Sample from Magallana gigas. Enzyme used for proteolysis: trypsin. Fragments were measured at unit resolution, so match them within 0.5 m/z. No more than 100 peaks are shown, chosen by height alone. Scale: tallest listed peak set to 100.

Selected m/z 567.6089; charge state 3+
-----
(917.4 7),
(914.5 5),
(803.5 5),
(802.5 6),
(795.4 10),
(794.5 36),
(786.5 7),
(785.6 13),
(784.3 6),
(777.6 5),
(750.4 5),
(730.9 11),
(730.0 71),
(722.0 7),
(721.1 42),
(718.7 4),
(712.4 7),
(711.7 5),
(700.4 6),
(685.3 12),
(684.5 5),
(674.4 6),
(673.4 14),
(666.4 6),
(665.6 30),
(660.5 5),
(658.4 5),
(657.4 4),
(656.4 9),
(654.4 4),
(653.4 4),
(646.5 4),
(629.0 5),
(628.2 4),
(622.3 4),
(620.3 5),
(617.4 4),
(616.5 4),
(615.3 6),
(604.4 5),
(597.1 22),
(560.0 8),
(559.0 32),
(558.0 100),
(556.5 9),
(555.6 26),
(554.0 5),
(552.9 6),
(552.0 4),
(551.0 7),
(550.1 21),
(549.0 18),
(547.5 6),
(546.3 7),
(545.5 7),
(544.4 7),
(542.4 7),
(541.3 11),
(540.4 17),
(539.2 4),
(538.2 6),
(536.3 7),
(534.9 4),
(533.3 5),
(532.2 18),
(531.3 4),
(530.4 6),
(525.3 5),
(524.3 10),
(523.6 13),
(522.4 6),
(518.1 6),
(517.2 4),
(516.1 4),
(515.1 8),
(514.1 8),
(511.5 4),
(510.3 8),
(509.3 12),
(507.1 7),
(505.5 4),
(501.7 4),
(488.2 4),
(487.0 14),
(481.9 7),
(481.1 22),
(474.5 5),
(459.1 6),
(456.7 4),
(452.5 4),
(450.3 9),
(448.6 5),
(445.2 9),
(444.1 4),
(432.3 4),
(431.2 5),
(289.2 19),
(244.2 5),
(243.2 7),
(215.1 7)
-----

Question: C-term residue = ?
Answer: The residue is lysine (K).

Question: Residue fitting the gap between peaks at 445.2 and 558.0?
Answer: Between the peaks lies a gap of 112.8, matching leucine or isoleucine (L/I), for which the residue mass is 113.1.

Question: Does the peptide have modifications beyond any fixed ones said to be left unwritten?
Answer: No, none to report.

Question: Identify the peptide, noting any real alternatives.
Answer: LEEHFKDEDLNSPK [high, 99%]

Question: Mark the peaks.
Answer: y(5) 558.0, y(12)^2+ 730.0, y(13)^2+ 794.5, y(5) iso1 559.0, y(11)^2+ 665.6, y(10)^2+ 597.1, y(6) 673.4, y(12)^3+ or b(12)^3+ 487.0, y(9)^2+ 523.6, b(4) 509.3, b(7)^2+ or y(8)-H2O^2+ 450.3, y(4) 445.2, y(8) 917.4, b(2) 243.2, y(7) 802.5, y(6) iso1 674.4

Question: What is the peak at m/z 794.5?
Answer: Peak at m/z 794.5, assigned y(13)^2+: the last 13 residues (EEHFKDEDLNSPK), charge 2+.

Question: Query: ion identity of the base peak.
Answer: The annotation at m/z 558.0 is y(5), which stands for the last 5 residues (LNSPK), charge 1+.

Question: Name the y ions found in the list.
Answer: y4, y5, y6, y7, y8, y9, y10, y11, y12 and y13.